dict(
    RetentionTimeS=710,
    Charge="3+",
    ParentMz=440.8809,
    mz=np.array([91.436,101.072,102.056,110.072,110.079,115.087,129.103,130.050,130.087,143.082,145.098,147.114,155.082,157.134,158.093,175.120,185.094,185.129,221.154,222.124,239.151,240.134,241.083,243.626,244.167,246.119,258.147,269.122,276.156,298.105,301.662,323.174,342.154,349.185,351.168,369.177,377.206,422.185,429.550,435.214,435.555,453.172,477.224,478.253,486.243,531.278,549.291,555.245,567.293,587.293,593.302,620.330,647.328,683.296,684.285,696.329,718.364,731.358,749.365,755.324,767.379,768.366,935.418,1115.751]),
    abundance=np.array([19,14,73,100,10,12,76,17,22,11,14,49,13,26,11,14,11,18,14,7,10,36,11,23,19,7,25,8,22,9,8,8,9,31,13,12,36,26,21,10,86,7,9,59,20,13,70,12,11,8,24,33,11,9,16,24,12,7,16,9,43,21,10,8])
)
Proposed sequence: QKEGEEAATTEK
Probability: 99%
Competing matches: -
Formula: C53H89N15O24
Monoisotopic mass: 1319.6205 Da
Precursor mass error: +0.3 ppm
Cleavages seen: 7 of 11
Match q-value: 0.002
Protein match: G patch domain-containing protein 4 (Gpatch4, Q3TFK5)
Position in protein: 212-223
Measured neutral mass: 1319.621 Da
Peaks accounted for: y1 = 147.114 | y2 = 276.156 | y3 = 377.206 | y4 = 478.253 | y5 = 549.291 | y6 = 620.330 | y7 = 749.365 | y1-H2O = 129.103 | y1-NH3 = 130.087 | y2-H2O = 258.147 | y5-H2O = 531.278 | y6-H2O 2+ = 301.662 | y7-H2O = 731.358 | b2-H2O = 239.151 | b2-NH3 = 240.134 | b3-NH3 = 369.177 | b3-NH3 2+ = 185.094 | b5-NH3 = 555.245 | b6-H2O = 683.296 | b6-NH3 = 684.285 | b6-H2O 2+ = 342.154 | b7-NH3 = 755.324 | a1 = 101.072 | immonium E = 102.056

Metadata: Sample organism: Mus musculus. Experimental condition: strain: B16F10; material: cells; genotype: stable expression of TurboID-MFN2; extract: streptavidin pull-down of biotinylated proteins. Protein cleavage by trypsin. The peptide ions were fragmented by HCD; the mass spectrometer was Q Exactive.